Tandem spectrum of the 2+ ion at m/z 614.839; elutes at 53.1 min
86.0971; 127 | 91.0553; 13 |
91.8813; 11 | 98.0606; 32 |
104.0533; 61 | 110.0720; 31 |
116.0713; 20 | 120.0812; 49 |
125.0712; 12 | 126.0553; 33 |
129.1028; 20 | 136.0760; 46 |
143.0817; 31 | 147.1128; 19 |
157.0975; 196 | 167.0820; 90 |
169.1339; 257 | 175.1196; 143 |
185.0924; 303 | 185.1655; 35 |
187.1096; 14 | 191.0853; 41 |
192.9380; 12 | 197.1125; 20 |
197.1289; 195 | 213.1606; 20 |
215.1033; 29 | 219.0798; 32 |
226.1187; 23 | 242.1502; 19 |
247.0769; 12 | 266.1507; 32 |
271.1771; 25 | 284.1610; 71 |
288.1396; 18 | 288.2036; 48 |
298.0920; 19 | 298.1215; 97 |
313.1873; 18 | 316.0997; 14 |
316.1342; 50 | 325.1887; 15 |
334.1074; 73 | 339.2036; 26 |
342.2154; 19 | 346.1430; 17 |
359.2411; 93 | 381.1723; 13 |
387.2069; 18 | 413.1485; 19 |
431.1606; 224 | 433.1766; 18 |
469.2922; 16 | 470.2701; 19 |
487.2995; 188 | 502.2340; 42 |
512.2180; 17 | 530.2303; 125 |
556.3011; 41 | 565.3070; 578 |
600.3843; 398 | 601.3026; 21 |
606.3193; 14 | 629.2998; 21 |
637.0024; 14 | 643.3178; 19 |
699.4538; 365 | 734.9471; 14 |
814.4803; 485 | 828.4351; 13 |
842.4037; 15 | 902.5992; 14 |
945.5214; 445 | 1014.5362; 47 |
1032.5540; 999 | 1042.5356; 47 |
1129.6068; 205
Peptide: VPSMDVLQALR (prob. 99%)
Share of listed intensity explained: 91% | Bond coverage: 10 of 10 | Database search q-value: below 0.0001 | Protein: precorrin-2 dehydrogenase (FUG_LOCUS416612, A0A2H3GBL6) | Protein positions: 270-280 | Neutral mass: 1227.663 Da
Fragment matches: 1032.5540 -> y9; 565.3070 -> y10++; 814.4803 -> y7; 945.5214 -> y8; 600.3843 -> y5; 699.4538 -> y6; 185.0924 -> int(PS); 169.1339 -> a2; 431.1606 -> int(PSMD); 1129.6068 -> y10; 157.0975 -> int(PS-CO); 197.1289 -> b2; 487.2995 -> y4; 175.1196 -> y1; 86.0971 -> L/I immonium; 530.2303 -> b5; 298.1215 -> int(PSM-H2O); 359.2411 -> y3; 167.0820 -> int(PS-H2O); 334.1074 -> int(SMD); 284.1610 -> b3; 104.0533 -> M immonium; 316.1342 -> int(PSM); 288.2036 -> y2; 1014.5362 -> y9-H2O; 502.2340 -> a5; 191.0853 -> int(SM-CO); 556.3011 -> y10-H2O++; 185.1655 -> int(VL-CO); 219.0798 -> int(SM); 266.1507 -> b3-H2O; 215.1033 -> int(DV); 271.1771 -> y2-NH3; 601.3026 -> a6; 629.2998 -> b6; 213.1606 -> int(VL); 643.3178 -> int(PSMDVL); 470.2701 -> y4-NH3; 242.1502 -> int(LQ); 342.2154 -> y3-NH3; 433.1766 -> int(SMDV); 313.1873 -> int(LQA); 346.1430 -> int(MDV); 512.2180 -> b5-H2O; 469.2922 -> y4-H2O; 316.0997 -> int(SMD-H2O); 187.1096 -> int(DV-CO); 247.0769 -> int(MD)

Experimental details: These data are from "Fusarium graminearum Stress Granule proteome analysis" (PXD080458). The biological material was derived from Fusarium graminearum. Sample details: extract: stress granule-enriched fraction. Protease for the digest: trypsin. Acquired on Q Exactive.